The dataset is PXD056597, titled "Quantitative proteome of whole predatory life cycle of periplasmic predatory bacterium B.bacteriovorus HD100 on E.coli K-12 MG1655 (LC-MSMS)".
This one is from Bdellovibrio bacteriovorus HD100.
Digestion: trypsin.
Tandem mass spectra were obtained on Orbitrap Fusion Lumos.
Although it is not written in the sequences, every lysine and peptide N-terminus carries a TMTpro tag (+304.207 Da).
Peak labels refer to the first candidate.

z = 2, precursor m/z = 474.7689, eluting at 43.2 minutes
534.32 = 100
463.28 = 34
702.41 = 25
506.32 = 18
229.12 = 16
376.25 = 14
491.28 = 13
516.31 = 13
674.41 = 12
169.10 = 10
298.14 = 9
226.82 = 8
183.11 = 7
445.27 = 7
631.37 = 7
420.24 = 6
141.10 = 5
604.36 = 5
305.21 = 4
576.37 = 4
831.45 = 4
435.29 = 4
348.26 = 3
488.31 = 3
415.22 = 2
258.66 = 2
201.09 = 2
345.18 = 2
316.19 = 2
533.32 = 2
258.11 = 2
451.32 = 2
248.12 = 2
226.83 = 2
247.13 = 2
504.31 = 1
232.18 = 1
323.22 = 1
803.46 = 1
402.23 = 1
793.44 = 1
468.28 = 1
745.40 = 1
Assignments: 247.13 (y2+ +EV); 415.22 (y4+ +PA); 376.25 (b1+ +A); 463.28 (b2+ +S); 534.32 (b3+ +A); 631.37 (b4+ +P); 702.41 (b5+ +A); 831.45 (b6+ +E); 229.12 (y2-H2O+); 445.27 (b2-H2O+); 516.31 (b3-H2O+); 348.26 (a1+); 435.29 (a2+); 506.32 (a3+); 674.41 (a5+); 803.46 (a6+); 141.10 (AP-CO internal); 169.10 (AP internal); 201.09 (AE internal); 298.14 (PAE internal); 305.21 (tag ion)
Possible sequences: {"ASAPAEV": "99%"}
Formula: C35[13C]7H70N8[15N]2O14 | Mass error: -1.7 ppm | Bond coverage: 6 of 6 | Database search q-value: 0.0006 | Source protein: Uncharacterized protein (Bd2720, Q6MJQ0) | Protein positions: 137-143 | Organism: Bdellovibrio bacteriovorus | Order not fixed by the main ion series: none